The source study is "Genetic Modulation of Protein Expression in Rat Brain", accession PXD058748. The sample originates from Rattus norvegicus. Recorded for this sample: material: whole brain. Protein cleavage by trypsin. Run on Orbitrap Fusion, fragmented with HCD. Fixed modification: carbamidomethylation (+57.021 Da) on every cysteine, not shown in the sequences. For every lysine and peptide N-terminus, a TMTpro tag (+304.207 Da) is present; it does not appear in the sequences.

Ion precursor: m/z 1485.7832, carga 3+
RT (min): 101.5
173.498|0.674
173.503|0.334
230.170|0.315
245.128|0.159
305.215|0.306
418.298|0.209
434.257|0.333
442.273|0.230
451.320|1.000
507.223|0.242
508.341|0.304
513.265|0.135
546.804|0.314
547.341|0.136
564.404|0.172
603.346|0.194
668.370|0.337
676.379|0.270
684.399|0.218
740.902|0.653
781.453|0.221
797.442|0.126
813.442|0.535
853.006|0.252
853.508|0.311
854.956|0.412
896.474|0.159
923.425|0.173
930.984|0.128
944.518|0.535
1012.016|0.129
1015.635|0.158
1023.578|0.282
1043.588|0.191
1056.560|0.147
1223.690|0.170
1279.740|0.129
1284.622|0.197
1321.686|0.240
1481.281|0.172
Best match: HLEEPLSLQELDTSSGVLLPFFDPDTNIVYLCGK
Estimated probability: 90%
Mods: only the fixed ones
Chemical formula: C190[13C]14H318N42[15N]4O62S
Precursor mass error: +1.4 ppm
Matched intensity: 62%
Bond coverage: 15 of 33
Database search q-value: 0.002
From protein: Coronin-1A (Coro1a, Q91ZN1)
Residues: 254-287
Taxon: Rattus norvegicus
Ion assignments:
173.498|0.674 ?
173.503|0.334 ?
230.170|0.315 ?
245.128|0.159 PF internal
305.215|0.306 whole tag
418.298|0.209 ?
434.257|0.333 ?
442.273|0.230 b1
451.320|1.000 y1
507.223|0.242 PFFD internal
508.341|0.304 y2
513.265|0.135 ?
546.804|0.314 b7-H2O++
547.341|0.136 ?
564.404|0.172 ?
603.346|0.194 b8-H2O++
668.370|0.337 y3
676.379|0.270 b9++
684.399|0.218 b3
740.902|0.653 b10++
781.453|0.221 y4
797.442|0.126 b11++
813.442|0.535 b4
853.006|0.252 ?
853.508|0.311 ?
854.956|0.412 b12++
896.474|0.159 b13-H2O++
923.425|0.173 ?
930.984|0.128 ?
944.518|0.535 y5
1012.016|0.129 b16-H2O++
1015.635|0.158 ?
1023.578|0.282 b6
1043.588|0.191 y6
1056.560|0.147 ?
1223.690|0.170 b8
1279.740|0.129 ?
1284.622|0.197 ?
1321.686|0.240 ?
1481.281|0.172 ?